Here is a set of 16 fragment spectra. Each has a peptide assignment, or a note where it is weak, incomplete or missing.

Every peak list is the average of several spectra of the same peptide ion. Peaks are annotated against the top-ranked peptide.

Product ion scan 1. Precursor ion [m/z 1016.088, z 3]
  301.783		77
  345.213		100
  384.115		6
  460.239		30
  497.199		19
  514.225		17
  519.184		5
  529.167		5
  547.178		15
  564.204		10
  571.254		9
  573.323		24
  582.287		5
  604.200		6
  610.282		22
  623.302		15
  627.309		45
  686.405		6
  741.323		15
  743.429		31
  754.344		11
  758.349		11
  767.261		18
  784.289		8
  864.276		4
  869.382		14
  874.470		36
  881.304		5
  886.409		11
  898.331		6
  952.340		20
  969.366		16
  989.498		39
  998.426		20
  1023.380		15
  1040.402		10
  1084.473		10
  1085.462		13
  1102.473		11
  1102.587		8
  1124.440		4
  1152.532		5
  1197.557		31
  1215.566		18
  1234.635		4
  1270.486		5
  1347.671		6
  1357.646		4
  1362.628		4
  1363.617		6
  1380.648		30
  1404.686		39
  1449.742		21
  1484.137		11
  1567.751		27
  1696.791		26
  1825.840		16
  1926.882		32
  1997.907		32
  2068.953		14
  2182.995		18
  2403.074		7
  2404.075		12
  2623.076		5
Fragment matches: 345.21 y3 +PTK | 460.24 y4 +D | 573.32 y5 +L | 686.41 y6 +I | 743.43 y7 +G | 874.47 y8 +M | 989.50 y9 +D | 1102.59 y10 +I | 1347.67 y12 +NM | 1404.69 y13 +G | 564.20 b6 | 784.29 b8 +GY | 898.33 b9 +N | 969.37 b10 +A | 1040.40 b11 +A | 1270.49 b13 +TE | 384.12 b5-NH3 | 547.18 b6-NH3 | 604.20 b7-NH3 | 767.26 b8-NH3 | 881.30 b9-NH3 | 952.34 b10-NH3 | 1023.38 b11-NH3
Ranking:
* GGDGNYGYNAATEEY[Phospho]GNMIDMGILDPTK: toss-up, 60%
* GGDGNYGYNAAT[Phospho]EEYGNMIDMGILDPTK: toss-up, 40%

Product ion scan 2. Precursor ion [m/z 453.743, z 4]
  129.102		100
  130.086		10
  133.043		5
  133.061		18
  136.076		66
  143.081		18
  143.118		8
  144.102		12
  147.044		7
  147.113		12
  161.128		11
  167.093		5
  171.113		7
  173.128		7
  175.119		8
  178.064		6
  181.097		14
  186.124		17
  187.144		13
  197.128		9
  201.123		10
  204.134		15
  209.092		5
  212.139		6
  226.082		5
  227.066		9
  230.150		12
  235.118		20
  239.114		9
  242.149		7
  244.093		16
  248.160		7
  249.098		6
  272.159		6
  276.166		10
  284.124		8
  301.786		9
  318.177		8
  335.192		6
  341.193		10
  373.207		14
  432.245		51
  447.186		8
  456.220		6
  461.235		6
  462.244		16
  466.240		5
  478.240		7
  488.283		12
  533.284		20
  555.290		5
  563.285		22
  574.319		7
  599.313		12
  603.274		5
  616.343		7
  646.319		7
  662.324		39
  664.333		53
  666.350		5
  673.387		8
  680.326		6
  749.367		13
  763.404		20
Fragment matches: 147.11 y1 +K | 204.13 y2 +G | 341.19 y3 +H | 456.22 y4 +D | 555.29 y5 +V | 749.37 y7 +GH | 230.15 b2 +TK | 129.10 y1-H2O | 130.09 y1-NH3 | 186.12 y2-H2O | 212.14 b2-H2O
Ranking:
* TKPHVNVGT[Oxidation]IGHVDHGK: very likely, 90%

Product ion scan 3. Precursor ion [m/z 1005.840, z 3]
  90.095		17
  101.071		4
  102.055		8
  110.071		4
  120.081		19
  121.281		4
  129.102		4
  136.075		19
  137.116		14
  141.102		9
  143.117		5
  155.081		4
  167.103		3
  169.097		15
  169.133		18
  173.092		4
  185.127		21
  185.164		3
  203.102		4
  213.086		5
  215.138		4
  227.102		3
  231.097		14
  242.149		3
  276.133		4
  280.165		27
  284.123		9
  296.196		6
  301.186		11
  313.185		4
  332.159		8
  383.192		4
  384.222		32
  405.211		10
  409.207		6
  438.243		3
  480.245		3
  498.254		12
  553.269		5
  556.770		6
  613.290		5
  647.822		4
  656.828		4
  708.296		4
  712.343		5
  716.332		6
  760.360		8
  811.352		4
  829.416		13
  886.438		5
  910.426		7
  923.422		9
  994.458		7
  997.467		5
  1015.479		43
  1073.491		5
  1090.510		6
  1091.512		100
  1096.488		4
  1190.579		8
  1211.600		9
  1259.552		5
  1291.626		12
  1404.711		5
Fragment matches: 185.13 y1 +R[Label:13C(6)15N(4)] | 313.19 y2 +Q | 384.22 y3 +A | 613.29 y5 +ND | 760.36 y6 +F | 923.42 y7 +Y | 994.46 y8 +A | 1091.51 y9 +P | 1190.58 y10 +V | 1291.63 y11 +T | 1404.71 y12 +I | 438.24 b4 | 553.27 b5 +D | 716.33 b6 +Y | 829.42 b7 +L | 886.44 b8 +G | 1015.48 b9 +E | 556.77 b10^2+ +P | 1211.60 b11 +V | 656.83 b12^2+ +T | 1073.49 y9-H2O | 997.47 b9-H2O | 647.82 b12-H2O^2+ | 712.34 b13-H2O^2+ | 141.10 int. PA-CO | 155.08 int. TA-H2O | 169.10 int. PA | 173.09 int. TA | 203.10 int. TE-CO | 213.09 int. TE-H2O | 215.14 int. IT | 227.10 int. EP | 231.10 int. TE | 284.12 int. GEP | 332.16 int. PAY | 383.19 int. GEPV | 498.25 int. PVTEA | 708.30 int. PAYFND | 101.07 Q immonium | 102.06 E immonium | 120.08 F immonium | 136.08 Y immonium
Ranking:
* K[Label:13C(6)15N(2)]TAEDYLGEPVTEAVITVPAYFNDAQR[Label:13C(6)15N(4)]: near certain, 99%

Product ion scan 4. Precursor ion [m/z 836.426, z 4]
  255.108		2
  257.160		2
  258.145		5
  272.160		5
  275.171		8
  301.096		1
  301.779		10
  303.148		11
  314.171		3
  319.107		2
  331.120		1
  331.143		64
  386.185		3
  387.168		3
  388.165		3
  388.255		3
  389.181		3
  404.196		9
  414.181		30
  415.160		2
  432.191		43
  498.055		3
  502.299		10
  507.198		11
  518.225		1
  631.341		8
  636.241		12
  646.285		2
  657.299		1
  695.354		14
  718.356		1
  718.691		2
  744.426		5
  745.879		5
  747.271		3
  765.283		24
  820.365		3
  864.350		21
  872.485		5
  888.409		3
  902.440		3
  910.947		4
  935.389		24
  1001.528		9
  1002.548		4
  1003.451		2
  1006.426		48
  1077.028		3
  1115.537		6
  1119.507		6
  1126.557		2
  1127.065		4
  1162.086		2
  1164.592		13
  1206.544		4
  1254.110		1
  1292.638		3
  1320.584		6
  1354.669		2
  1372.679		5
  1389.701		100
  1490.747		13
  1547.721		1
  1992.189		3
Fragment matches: 275.17 y2 +QK | 388.26 y3 +I | 502.30 y4 +N | 631.34 y5 +E | 744.43 y6 +L | 872.49 y7 +Q | 1001.53 y8 +E | 1164.59 y9 +Y | 1292.64 y10 +Q | 1389.70 y11 +P | 695.35 y11^2+ | 1490.75 y12 +T | 745.88 y12^2+ | 910.95 y15^2+ +C[Carbamidomethyl]GL | 257.16 y2-H2O | 258.15 y2-NH3 | 1372.68 y11-NH3 | 902.44 y15-NH3^2+ | 1354.67 y23-NH3^2+ | 388.17 b4-H2O | 272.16 int. GLT | 331.14 int. C[Carbamidomethyl]GL | 389.18 int. PQY | 432.19 int. C[Carbamidomethyl]GLT | 518.23 int. PQYE | 646.29 int. PQYEQ | 1002.55 y8 isotope
Ranking:
* YAGNVLLIVNVAS[Phospho]KC[Carbamidomethyl]GLTPQYEQLENIQK: very likely, 90%

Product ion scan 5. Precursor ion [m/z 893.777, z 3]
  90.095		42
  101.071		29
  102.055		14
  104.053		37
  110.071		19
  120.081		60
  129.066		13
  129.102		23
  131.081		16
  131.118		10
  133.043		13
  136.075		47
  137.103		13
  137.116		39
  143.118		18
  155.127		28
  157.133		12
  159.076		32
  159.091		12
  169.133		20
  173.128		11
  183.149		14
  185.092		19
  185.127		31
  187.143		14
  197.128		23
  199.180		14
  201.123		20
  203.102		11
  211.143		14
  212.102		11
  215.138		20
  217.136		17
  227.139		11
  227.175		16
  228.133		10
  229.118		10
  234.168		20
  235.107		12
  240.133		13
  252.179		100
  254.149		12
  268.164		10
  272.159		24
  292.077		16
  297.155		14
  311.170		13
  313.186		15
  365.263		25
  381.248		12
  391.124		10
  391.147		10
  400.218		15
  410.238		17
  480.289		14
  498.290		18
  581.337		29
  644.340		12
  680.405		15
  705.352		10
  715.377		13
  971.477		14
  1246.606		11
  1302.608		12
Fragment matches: 155.13 y1 +K[Label:13C(6)15N(2)] | 252.18 y2 +P | 365.26 y3 +L | 480.29 y4 +D | 581.34 y5 +T | 680.41 y6 +V | 159.08 b2 +SA | 272.16 b3 +L | 400.22 b4 +Q | 705.35 b7 +YAA | 137.12 y1-H2O | 234.17 y2-H2O | 254.15 b3-H2O | 1246.61 b13-NH3 | 131.08 a2 | 228.13 int. VAG | 313.19 int. ALQ | 101.07 Q immonium | 102.06 E immonium | 104.05 M immonium | 136.08 Y immonium
Ranking:
* SALQYAASVAGLMITTEC[Carboxymethyl]MVTDLPK[Label:13C(6)15N(2)]: very likely, 90%

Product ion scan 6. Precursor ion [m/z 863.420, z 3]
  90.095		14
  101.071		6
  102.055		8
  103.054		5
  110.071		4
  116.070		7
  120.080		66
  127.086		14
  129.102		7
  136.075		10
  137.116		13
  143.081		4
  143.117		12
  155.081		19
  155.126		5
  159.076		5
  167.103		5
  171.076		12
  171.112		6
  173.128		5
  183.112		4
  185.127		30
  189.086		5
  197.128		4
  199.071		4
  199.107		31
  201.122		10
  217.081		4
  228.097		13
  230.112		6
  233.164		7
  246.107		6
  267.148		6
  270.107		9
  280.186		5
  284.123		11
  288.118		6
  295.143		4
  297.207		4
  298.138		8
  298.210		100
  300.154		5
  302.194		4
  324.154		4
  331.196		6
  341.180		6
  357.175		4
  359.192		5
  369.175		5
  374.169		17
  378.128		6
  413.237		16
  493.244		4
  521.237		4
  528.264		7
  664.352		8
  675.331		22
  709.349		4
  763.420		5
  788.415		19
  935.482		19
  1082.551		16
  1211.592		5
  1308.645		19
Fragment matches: 189.09 b2 +ST | 246.11 b3 +G | 359.19 b4 +I | 159.08 y1-NH3 | 171.08 b2-H2O | 228.10 b3-H2O | 341.18 b4-H2O | 331.20 a4 | 102.06 E immonium | 120.08 F immonium
Ranking:
* STGIADTVLFGPEPEF[Deamidated]FLFDDIR[Deamidated]: toss-up, 60%
* none of these: toss-up, 40%

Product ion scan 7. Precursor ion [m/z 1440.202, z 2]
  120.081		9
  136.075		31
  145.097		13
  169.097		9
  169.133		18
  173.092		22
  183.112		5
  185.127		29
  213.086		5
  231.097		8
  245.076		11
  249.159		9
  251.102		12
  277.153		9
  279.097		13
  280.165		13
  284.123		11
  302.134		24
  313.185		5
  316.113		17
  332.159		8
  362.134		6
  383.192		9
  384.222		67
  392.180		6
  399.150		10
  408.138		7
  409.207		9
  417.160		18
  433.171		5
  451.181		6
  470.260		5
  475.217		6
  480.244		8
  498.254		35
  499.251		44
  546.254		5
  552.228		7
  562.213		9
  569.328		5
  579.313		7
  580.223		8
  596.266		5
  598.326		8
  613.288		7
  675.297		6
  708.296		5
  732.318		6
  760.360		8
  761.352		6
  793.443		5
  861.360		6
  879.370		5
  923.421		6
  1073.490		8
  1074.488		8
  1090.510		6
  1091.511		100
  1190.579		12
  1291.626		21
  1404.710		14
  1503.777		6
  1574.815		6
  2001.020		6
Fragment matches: 185.13 y1 +R[Label:13C(6)15N(4)] | 313.19 y2 +Q | 384.22 y3 +A | 499.25 y4 +D | 613.29 y5 +N | 760.36 y6 +F | 923.42 y7 +Y | 1091.51 y9 +PA | 1190.58 y10 +V | 1291.63 y11 +T | 1404.71 y12 +I | 1503.78 y13 +V | 1574.82 y14 +A | 2001.02 y18 | 173.09 b2 +TA | 302.13 b3 +E | 417.16 b4 +D | 580.22 b5 +Y | 879.37 b8 +LGE | 596.27 y5-NH3 | 1073.49 y9-H2O | 1074.49 y9-NH3 | 284.12 b3-H2O | 399.15 b4-H2O | 562.21 b5-H2O | 675.30 b6-H2O | 732.32 b7-H2O | 861.36 b8-H2O | 145.10 a2 | 552.23 a5 | 169.10 int. PA | 213.09 int. TE-H2O | 231.10 int. TE | 245.08 int. ED | 249.16 int. YL-CO | 251.10 int. DY-CO | 277.15 int. YL | 279.10 int. DY | 316.11 int. AED | 332.16 int. PAY | 383.19 int. GEPV | 392.18 int. DYL | 408.14 int. EDY | 498.25 int. PVTEA | 708.30 int. PAYFND | 120.08 F immonium | 136.08 Y immonium | 761.35 y6 isotope
Ranking:
* TAEDYLGEPVTEAVITVPAYFNDAQR[Label:13C(6)15N(4)]: near certain, 99%

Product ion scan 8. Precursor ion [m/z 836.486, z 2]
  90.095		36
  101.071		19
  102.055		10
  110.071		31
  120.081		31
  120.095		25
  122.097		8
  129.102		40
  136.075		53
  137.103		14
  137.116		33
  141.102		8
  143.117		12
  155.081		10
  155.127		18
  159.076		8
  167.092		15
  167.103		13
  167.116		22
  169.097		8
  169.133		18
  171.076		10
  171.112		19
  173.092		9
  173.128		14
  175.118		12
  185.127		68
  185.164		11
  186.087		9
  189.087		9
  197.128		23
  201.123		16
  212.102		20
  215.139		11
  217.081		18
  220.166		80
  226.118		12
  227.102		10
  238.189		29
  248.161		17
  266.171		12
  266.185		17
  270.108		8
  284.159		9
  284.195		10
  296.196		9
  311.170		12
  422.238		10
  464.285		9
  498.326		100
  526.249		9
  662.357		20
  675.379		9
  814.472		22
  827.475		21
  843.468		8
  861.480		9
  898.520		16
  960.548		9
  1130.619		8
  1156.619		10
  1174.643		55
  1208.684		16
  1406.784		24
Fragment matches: 185.13 y1 +R[Label:13C(6)15N(4)] | 284.20 y2 +V | 498.33 y4 +LT | 898.52 y8 | 1208.68 y11 +PNV | 1406.78 y13 +PT | 266.19 b2 +R[Label:13C(6)15N(4)]V | 464.29 b4 +PT | 675.38 b6 +PN | 861.48 b8 +VS | 960.55 b9 +V | 1174.64 b11 +VD | 167.12 y1-H2O | 843.47 b8-H2O | 422.24 b8-H2O^2+ | 238.19 a2 | 827.48 prec-H2O^2+ | 311.17 int. PNV
Ranking:
* R[Label:13C(6)15N(4)]VPTPNVSVVDLTVR[Label:13C(6)15N(4)]: near certain, 99%

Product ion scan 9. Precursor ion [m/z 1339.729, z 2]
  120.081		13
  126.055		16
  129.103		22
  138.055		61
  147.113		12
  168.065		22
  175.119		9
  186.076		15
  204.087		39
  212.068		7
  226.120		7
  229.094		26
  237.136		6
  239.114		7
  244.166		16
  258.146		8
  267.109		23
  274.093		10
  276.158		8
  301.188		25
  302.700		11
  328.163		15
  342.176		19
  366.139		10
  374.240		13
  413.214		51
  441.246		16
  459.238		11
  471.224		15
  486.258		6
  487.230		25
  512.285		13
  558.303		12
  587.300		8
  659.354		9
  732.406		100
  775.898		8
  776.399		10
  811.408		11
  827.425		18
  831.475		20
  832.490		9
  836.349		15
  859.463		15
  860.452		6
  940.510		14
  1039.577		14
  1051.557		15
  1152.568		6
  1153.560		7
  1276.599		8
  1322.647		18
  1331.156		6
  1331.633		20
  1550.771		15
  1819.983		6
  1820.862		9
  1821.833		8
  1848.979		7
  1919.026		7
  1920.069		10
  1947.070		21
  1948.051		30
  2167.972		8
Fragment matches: 147.11 y1 +K | 374.24 y4 +GAV | 732.41 y8 | 831.48 y9 +V | 1051.56 b10 | 1550.77 b15 | 775.90 b15^2+ | 811.41 b16^2+ +A | 1947.07 b19 +LIV | 129.10 y1-H2O | 487.23 int. PGGFGA | 120.08 F immonium | 776.40 b15^2+ isotope | 832.49 y9 isotope | 1948.05 b19 isotope
Ranking:
* GEIRPLAQADAAELDALIVPGGFGAVK: very likely, 90%

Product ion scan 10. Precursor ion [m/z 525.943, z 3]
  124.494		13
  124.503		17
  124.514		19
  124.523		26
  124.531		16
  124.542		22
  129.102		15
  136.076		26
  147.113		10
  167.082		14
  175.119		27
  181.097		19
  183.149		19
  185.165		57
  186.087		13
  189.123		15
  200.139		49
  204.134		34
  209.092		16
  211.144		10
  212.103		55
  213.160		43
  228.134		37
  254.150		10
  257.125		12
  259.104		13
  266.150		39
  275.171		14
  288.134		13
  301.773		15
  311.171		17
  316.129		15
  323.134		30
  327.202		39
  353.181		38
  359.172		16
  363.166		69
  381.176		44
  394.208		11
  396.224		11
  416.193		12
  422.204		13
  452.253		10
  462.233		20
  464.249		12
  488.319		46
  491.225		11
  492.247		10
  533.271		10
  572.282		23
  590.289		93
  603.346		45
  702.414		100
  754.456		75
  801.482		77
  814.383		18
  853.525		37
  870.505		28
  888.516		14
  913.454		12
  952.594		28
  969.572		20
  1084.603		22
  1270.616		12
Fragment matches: 175.12 y1 +R | 488.32 y4 +LTV | 603.35 y5 +D | 702.41 y6 +V | 801.48 y7 +V | 888.52 y8 +S | 870.51 y8-H2O | 969.57 y9-H2O | 1084.60 y10-NH3 | 311.17 int. PNV
Ranking:
* VPT[Phospho]PNVSVVDLTVR: likely, 75%
* VPTPNVS[Phospho]VVDLTVR: long shot, 15%

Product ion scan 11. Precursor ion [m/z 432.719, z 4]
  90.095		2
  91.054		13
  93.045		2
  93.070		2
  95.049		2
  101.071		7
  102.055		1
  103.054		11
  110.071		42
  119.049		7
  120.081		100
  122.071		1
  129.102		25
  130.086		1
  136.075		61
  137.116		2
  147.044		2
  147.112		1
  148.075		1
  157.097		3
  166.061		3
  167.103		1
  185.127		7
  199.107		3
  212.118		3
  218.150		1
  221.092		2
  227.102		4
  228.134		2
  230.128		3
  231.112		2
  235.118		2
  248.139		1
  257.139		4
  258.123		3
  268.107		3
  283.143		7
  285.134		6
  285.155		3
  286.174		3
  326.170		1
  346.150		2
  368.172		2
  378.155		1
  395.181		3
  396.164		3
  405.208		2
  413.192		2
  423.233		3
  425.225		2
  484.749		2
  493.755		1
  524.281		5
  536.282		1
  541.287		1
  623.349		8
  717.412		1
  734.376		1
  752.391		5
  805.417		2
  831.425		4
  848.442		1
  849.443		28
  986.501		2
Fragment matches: 185.13 y1 +R[Label:13C(6)15N(4)] | 286.17 y2 +T | 423.23 y3 +H | 212.12 y3^2+ | 524.28 y4 +T | 623.35 y5 +V | 752.39 y6 +E | 849.44 y7 +P | 425.23 y7^2+ | 986.50 y8 +H | 493.76 y8^2+ | 734.38 y6-H2O | 831.43 y7-H2O | 484.75 y8-H2O^2+ | 283.14 a2 | 129.10 int. GV-CO | 157.10 int. GV | 199.11 int. PE-CO | 221.09 int. YG | 227.10 int. PE | 228.13 int. VQ | 235.12 int. HP | 257.14 int. FH-CO | 285.13 int. FH | 285.16 int. GVQ | 326.17 int. PEV | 413.19 int. QFH | 101.07 Q immonium | 102.06 E immonium | 110.07 H immonium | 120.08 F immonium | 136.08 Y immonium
Ranking:
* FYGVQFHPEVTHTR[Label:13C(6)15N(4)]: near certain, 99%

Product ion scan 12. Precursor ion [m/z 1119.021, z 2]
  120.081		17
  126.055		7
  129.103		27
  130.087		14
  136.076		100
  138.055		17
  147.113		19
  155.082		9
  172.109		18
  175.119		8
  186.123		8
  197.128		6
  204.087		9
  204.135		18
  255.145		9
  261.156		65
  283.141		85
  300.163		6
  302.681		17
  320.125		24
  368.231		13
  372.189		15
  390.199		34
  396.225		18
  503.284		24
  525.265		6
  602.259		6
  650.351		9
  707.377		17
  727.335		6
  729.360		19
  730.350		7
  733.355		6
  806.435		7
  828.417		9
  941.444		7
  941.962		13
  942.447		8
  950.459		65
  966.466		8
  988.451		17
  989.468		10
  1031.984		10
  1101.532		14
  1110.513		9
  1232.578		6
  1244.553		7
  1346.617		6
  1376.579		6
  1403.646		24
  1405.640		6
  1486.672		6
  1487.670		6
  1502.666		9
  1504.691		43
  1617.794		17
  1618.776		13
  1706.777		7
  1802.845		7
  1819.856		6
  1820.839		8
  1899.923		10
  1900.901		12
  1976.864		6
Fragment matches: 147.11 y1 +K | 204.14 y2 +G | 261.16 y3 +G | 525.27 y5 +LE[Cation:Na] | 729.36 y7 +GF | 828.42 y8 +V | 988.45 y9 +C[Carbamidomethyl] | 1101.53 y10 +I | 1232.58 y11 +M | 1346.62 y12 +N | 1403.65 y13 +G | 1504.69 y14 +T | 1617.79 y15 +I | 1802.85 y17 +GQ | 1899.92 y18 +P | 950.46 y18^2+ | 1031.98 y19^2+ +Y | 733.36 b7 | 1976.86 b18 | 129.10 y1-H2O | 130.09 y1-NH3 | 186.12 y2-H2O | 1486.67 y14-H2O | 1487.67 y14-NH3 | 941.44 y18-H2O^2+ | 941.96 y18-NH3^2+ | 320.13 b3-H2O | 602.26 b6-H2O | 1110.51 prec-NH3^2+ | 155.08 int. PG | 283.14 int. PGQ | 396.23 int. PGQI | 120.08 F immonium | 136.08 Y immonium | 989.47 y9 isotope | 1618.78 y15 isotope | 1900.90 y18 isotope
Ranking:
* SSYPGQITGNMIC[Carbamidomethyl]VGFLEGGK plus a sodium ion in place of a proton (+21.982 Da), site not determined: near certain, 99%

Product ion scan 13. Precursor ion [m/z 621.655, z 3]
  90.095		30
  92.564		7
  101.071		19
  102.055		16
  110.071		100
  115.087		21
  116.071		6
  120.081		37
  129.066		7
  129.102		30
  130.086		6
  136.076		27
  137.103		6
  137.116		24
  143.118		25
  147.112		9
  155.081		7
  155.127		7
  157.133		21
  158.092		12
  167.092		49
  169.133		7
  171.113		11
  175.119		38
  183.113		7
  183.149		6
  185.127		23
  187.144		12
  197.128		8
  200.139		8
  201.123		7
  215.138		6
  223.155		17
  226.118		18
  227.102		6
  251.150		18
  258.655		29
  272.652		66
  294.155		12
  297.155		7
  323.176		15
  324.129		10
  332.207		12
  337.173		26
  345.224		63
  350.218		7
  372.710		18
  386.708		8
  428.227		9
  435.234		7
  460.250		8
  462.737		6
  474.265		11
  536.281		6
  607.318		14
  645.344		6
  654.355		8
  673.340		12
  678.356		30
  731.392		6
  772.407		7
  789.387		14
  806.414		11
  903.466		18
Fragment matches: 175.12 y1 +R | 345.22 y3 +GL | 460.25 y4 +D | 607.32 y5 +F | 678.36 y6 +A | 806.41 y7 +Q | 903.47 y8 +P | 251.15 b2 +HL | 350.22 b3 +V | 272.65 b4^2+ +H[Carbamidomethyl] | 673.34 b5 +E | 337.17 b5^2+ | 772.41 b6 +V | 386.71 b6^2+ | 158.09 y1-NH3 | 789.39 y7-NH3 | 332.21 b3-H2O | 428.23 b7-H2O^2+ | 223.16 a2 | 645.34 a5 | 143.12 int. GL-CO | 171.11 int. GL | 183.11 int. VT-H2O | 201.12 int. VT | 226.12 int. PQ | 294.16 int. VH[Carbamidomethyl] | 297.16 int. PQA | 324.13 int. H[Carbamidomethyl]E | 536.28 int. LVH[Carbamidomethyl]E | 101.07 Q immonium | 102.06 E immonium | 110.07 H immonium | 120.08 F immonium
Ranking:
* HLVH[Carbamidomethyl]EVTSPQAFDGLR: very likely, 95%

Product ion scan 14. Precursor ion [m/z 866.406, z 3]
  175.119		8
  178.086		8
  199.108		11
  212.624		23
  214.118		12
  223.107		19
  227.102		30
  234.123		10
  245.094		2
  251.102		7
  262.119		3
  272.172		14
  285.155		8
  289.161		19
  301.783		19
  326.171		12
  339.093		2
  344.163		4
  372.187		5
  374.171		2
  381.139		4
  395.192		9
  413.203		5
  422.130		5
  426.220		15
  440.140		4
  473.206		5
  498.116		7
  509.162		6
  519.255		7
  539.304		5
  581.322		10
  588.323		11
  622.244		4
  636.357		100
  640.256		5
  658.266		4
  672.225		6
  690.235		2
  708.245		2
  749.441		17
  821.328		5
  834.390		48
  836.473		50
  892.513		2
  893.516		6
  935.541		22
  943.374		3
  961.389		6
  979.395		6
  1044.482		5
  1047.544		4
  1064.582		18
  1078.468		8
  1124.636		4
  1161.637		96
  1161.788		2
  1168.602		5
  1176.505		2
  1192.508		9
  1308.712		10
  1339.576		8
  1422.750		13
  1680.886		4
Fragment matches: 175.12 y1 +R | 289.16 y3 +GG | 426.22 y4 +H | 539.30 y5 +L | 636.36 y6 +P | 749.44 y7 +L | 836.47 y8 +S | 935.54 y9 +V | 1064.58 y10 +E | 1161.64 y11 +P | 581.32 y11^2+ | 1308.71 y12 +F | 1422.75 y13 +N | 251.10 b2 +YS | 708.25 b7-NH3 | 821.33 b8-NH3 | 223.11 a2 | 199.11 int. PE-CO | 214.12 int. VN | 227.10 int. PE | 234.12 int. NF-CO | 262.12 int. NF | 285.16 int. AVN | 326.17 int. PEV | 374.17 int. FPE | 413.20 int. PEVS
Ranking:
* YSDNGSTLS[Phospho]AVNFPEVSLPLHGGR: toss-up, 60%
* YSDNGST[Phospho]LSAVNFPEVSLPLHGGR: long shot, 20%
* YSDNGS[Phospho]TLSAVNFPEVSLPLHGGR: long shot, 15%

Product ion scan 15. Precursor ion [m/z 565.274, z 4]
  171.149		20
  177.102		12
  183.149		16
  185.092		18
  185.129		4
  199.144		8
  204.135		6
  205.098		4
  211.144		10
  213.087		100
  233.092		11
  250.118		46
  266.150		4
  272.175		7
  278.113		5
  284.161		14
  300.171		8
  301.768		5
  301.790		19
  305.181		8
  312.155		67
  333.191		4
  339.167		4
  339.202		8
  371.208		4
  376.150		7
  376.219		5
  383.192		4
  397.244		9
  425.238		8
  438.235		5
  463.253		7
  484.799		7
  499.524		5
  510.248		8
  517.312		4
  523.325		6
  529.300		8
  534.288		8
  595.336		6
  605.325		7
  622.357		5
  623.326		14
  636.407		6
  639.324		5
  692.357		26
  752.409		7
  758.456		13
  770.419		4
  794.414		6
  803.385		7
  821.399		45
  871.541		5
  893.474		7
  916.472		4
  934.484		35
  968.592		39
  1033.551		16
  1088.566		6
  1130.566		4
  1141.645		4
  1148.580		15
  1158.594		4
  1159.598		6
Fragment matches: 204.14 y2 +GK | 305.18 y3 +T | 376.22 y4 +A | 463.25 y5 +S | 534.29 y6 +A | 605.33 y7 +A | 692.36 y8 +S | 821.40 y9 +E | 934.48 y10 +I | 1033.55 y11 +V | 1148.58 y12 +D | 623.33 y13^2+ +P | 300.17 b2 +WL | 371.21 b3 +A | 770.42 b7 | 803.39 y9-H2O | 916.47 y10-H2O | 1130.57 y12-H2O | 639.32 b6-H2O | 752.41 b7-H2O | 272.18 a2 | 312.16 int. PDV | 425.24 int. PDVI
Ranking:
* WLAQGTIY[Phospho]PDVIESAASATGK: very likely, 90%
* WLAQGT[Phospho]IYPDVIESAASATGK: long shot, 5%

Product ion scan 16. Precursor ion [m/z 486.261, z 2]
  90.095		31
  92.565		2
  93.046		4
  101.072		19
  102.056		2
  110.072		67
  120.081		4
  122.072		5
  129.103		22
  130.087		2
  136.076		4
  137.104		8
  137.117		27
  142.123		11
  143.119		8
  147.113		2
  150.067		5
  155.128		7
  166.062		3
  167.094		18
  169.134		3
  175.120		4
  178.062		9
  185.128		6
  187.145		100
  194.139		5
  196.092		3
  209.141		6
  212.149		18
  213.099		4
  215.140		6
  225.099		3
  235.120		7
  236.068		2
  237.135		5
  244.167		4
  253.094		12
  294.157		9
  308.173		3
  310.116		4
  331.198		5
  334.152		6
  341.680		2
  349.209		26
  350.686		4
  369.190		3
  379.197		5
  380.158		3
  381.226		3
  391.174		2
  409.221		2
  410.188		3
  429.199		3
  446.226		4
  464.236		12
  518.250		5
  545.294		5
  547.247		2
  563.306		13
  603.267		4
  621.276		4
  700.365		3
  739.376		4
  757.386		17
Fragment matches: 155.13 y1 +K[Label:13C(6)15N(2)] | 212.15 y2 +G | 349.21 y3 +H | 464.24 y4 +D | 563.31 y5 +V | 700.37 y6 +H | 350.69 y6^2+ | 757.39 y7 +G | 379.20 y7^2+ | 215.14 b2 +TI | 409.22 b4 +GH | 137.12 y1-H2O | 194.14 y2-H2O | 331.20 y3-H2O | 446.23 y4-H2O | 545.29 y5-H2O | 341.68 y6-H2O^2+ | 739.38 y7-H2O | 187.15 a2 | 244.17 a3 | 381.23 a4 | 209.14 int. HV-CO | 225.10 int. DH-CO | 237.14 int. HV | 253.09 int. DH | 294.16 int. GHV | 308.17 int. IGH | 310.12 int. DHG | 110.07 H immonium
Ranking:
* TIGHVDHGK[Label:13C(6)15N(2)]: near certain, 99%

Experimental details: Sample organism: Escherichia coli. Precursors were fragmented using HCD.